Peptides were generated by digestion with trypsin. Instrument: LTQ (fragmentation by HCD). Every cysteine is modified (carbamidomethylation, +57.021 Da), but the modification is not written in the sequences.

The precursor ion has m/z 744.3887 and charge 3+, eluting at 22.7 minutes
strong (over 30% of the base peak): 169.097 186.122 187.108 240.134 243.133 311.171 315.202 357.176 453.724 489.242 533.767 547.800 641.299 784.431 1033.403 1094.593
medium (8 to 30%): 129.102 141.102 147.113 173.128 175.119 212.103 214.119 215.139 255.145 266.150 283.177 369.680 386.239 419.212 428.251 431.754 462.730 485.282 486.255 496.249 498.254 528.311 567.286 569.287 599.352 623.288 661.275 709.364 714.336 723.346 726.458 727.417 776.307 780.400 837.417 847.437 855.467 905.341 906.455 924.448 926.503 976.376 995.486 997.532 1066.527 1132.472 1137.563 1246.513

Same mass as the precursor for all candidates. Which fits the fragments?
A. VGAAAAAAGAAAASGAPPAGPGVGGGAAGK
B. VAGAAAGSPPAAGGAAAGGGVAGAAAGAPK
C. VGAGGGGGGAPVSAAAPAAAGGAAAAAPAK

Which one? C, VGAGGGGGGAPVSAAAPAAAGGAAAAAPAK. Matching b and y ions: 2 for A, 4 for B and 17 for C.

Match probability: 0.99
Explained peaks: y1 +K at 147.113 | y3 +PA at 315.202 | y4 +A at 386.239 | y6 +AA at 528.311 | y7 +A at 599.352 | y10 +GGA at 784.431 | y11 +A at 855.467 | y12 +A at 926.503 | y13 +A at 997.532 | y14 +P at 1094.593 | y14^2 at 547.800 | b10 at 641.299 | b12 +PV at 837.417 | b13 +S at 924.448 | b14 +A at 995.486 | b15 +A at 1066.527 | b16 +A at 1137.563 | b10-18 at 623.288 | a2 at 129.102 | AAA internal at 214.119 | AAP internal at 240.134 | AAAP internal at 311.171